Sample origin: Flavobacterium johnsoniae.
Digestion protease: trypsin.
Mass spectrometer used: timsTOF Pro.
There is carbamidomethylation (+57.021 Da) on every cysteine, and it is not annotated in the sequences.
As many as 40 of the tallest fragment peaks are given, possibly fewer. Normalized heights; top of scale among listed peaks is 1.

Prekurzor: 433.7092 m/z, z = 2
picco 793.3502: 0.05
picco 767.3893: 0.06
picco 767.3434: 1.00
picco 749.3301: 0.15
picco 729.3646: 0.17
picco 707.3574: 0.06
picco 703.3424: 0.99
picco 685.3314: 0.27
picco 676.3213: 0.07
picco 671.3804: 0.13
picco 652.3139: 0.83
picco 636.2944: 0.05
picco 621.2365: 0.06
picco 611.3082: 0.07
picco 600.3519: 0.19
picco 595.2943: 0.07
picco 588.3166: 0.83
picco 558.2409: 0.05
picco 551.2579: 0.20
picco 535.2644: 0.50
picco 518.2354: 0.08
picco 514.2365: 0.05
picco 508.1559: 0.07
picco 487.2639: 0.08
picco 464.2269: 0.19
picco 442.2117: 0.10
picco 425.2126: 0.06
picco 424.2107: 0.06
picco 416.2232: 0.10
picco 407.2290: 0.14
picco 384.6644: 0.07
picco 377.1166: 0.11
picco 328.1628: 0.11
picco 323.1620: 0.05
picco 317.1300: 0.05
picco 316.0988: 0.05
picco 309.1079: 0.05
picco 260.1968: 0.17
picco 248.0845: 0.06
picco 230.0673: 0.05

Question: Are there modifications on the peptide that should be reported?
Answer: Yes; oxidation on M6.

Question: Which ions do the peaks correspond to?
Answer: {"y2": 260.20, "y3": 407.23, "y6-CH4SO": 588.32, "y5": 595.29, "y6": 652.31, "y7-CH4SO": 703.34, "y7-H2O": 749.33, "y7": 767.34}

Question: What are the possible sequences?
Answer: VDGGMM[Oxidation]LK [strong]; alternatively VDGGM[Oxidation]MLK [very weak]
Positional isomers that this scan does not fully resolve.

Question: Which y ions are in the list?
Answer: y2, y3, y5, y6 and y7.

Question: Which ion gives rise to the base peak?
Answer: At m/z 767.3434 the ion is y7, which denotes the last 7 residues (DGGMMLK), charge 1+.